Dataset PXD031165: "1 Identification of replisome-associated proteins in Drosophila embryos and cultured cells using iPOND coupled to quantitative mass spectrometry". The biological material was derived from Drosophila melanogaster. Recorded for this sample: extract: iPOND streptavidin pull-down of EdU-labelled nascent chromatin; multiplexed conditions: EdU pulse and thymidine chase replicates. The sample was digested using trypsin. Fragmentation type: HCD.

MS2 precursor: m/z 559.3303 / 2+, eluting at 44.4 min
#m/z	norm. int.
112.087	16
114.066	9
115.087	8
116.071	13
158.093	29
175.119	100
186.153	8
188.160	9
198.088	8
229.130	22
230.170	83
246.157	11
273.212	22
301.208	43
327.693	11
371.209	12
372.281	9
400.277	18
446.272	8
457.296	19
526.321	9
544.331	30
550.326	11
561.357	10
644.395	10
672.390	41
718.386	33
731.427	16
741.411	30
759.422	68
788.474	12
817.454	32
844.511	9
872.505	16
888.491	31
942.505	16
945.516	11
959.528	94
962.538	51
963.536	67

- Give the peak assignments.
  175.119  y1
230.170  whole tag
759.422  b6
301.208  b1
672.390  b5
718.386  y7
817.454  y8
741.411  b6-H2O
544.331  b4
158.093  y1-NH3
229.130  y2-NH3
273.212  a1
457.296  b3
400.277  b2
731.427  a6
872.505  b7
112.087  R-NH3 immonium
550.326  parent-H2O²⁺
246.157  y2
644.395  a5
526.321  b4-H2O
372.281  a2
844.511  a7
446.272  y4

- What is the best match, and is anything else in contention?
  [TMT6plex]-AVGSQSLAR (0.99)

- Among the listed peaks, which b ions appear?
  b1, b2, b3, b4, b5, b6 and b7.